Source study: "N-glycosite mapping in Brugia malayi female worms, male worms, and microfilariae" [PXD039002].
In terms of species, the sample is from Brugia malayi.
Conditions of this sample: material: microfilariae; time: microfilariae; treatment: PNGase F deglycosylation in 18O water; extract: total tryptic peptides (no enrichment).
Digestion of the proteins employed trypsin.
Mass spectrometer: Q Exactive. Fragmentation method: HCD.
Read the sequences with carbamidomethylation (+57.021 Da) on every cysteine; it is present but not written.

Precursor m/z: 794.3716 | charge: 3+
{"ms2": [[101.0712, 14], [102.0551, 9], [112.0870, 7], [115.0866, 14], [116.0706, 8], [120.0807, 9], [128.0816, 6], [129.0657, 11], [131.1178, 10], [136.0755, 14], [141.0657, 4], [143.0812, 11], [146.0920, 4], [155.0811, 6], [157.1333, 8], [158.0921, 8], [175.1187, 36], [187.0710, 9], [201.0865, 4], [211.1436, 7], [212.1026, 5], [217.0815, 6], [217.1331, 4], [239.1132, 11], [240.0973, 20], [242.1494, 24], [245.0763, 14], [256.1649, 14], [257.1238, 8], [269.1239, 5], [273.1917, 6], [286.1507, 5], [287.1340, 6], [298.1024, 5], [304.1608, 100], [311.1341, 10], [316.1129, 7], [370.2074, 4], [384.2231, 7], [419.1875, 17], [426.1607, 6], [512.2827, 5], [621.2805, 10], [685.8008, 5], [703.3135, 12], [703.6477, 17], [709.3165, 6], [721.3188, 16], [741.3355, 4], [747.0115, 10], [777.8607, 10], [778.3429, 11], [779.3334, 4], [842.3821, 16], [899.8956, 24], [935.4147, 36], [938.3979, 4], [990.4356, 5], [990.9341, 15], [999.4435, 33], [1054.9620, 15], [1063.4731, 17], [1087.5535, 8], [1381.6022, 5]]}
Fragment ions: 101.0712: imm Q; 102.0551: imm E; 112.0870: imm R-NH3; 115.0866: a2; 120.0807: imm F; 136.0755: imm Y; 143.0812: b2; 158.0921: y1-NH3; 175.1187: y1; 187.0710: AD internal; 201.0865: AE internal; 217.0815: DE-CO internal; 242.1494: IQ internal; 245.0763: DE internal; 256.1649: b3; 257.1238: QQ internal; 286.1507: y2-H2O; 287.1340: y2-NH3; 298.1024: ADE-H2O internal; 304.1608: y2; 316.1129: ADE internal; 370.2074: IQQ internal; 384.2231: b4; 419.1875: y3; 512.2827: b5; 621.2805: y10++; 685.8008: y11++; 709.3165: y18+++; 721.3188: y12++; 747.0115: y19+++; 777.8607: y13++; 842.3821: y14++; 899.8956: y15++; 935.4147: y16++; 990.4356: y17-H2O++; 990.9341: y17-NH3++; 999.4435: y17++; 1054.9620: y18-NH3++; 1063.4731: y18++
Ranking:
  AAIQQADEIAEGSYRPFDDER 99%
Molecular formula: C101H153N29O38
Calculated monoisotopic mass: 2380.0931 Da
Intensity explained: 75%
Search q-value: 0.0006
Source protein: Bm9393, isoform a (Bm9393, A0A0J9XRG8)
Neutral mass: 2380.093 Da
Order not fixed by the main ion series: G12-D18